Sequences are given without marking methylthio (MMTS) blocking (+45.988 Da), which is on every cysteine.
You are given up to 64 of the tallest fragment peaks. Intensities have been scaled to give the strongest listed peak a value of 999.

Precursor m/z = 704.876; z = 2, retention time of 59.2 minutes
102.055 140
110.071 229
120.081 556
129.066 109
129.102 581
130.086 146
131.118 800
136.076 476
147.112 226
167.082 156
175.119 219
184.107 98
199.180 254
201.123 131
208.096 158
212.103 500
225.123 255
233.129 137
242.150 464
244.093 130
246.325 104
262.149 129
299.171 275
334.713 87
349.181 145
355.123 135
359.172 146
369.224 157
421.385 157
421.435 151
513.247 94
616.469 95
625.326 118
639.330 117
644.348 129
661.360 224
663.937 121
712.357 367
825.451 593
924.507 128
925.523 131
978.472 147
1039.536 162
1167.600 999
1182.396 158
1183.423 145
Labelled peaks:
y(1) +R	175.119
y(2) +S	262.149
y(3) +S	349.181
y(5) +YL	625.326
y(6) +S	712.357
y(7) +L	825.451
y(8) +V	924.507
y(9) +D	1039.536
y(11) +GA	1167.600
b(2) +LQ	242.150
b(3) +G	299.171
y(12)-H2O++	639.330
b(2)-NH3	225.123
GA internal	129.066
LS internal	201.123
GAD internal	244.093
immonium Y	136.076
First choice: LQGADVLSYLSSR (confidence 99%)
PTMs: none
Chemical formula: C61H101N17O21
Explained intensity: 44%
Bonds covered: 10 of 12
From protein: LOW QUALITY PROTEIN: obscurin-like (LOC103507575, A0A3Q0IPJ2)
Protein positions: 5404-5416
Species: Diaphorina citri
Observed mass: 1407.737 Da
Order taken from the database: L1-Q2, Y9-L10

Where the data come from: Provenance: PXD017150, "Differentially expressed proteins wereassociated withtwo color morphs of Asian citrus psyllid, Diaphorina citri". The material is from Diaphorina citri. The peptides come from proteins digested with trypsin. The instrument used was Q Exactive.